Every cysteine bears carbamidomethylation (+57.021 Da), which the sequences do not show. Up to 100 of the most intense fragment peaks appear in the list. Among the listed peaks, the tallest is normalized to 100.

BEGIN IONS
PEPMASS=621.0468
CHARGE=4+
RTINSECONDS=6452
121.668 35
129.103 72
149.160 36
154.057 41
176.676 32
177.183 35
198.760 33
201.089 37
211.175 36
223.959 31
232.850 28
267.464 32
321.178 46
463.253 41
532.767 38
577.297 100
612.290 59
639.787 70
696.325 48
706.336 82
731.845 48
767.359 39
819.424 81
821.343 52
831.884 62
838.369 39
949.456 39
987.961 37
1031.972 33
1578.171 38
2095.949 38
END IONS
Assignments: 321.178 y3 +SSK, 463.253 y5 +AA, 577.297 y6 +N, 706.336 y7 +E, 819.424 y8 +I, 821.343 b7, 639.787 b11++, 696.325 b12++ +I, 731.845 b13++ +A, 767.359 b14++ +A, 831.884 b15++ +E, 129.103 y1-H2O, 201.089 int(AE)
Likeliest peptide: DYRDAEAKAEEIAAEIENAASSK
Probability: 0.90
Modified residues: none
Calculated monoisotopic mass: 2480.1667 Da
Intensity explained: 54%
Bonds covered: 10 of 22
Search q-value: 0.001
Organism: Trichoplusia ni
Precursor neutral mass: 2480.158 Da
Cleavage: one end was not made by the enzyme
Residues whose order the peaks leave open: D1-A7, K8-E11, S21-K23

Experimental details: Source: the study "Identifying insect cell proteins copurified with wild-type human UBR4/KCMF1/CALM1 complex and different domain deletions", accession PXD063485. The analysed material came from Trichoplusia ni. The sample was digested using Asp-N. Note that the data were acquired on Orbitrap Exploris 480 with HCD fragmentation.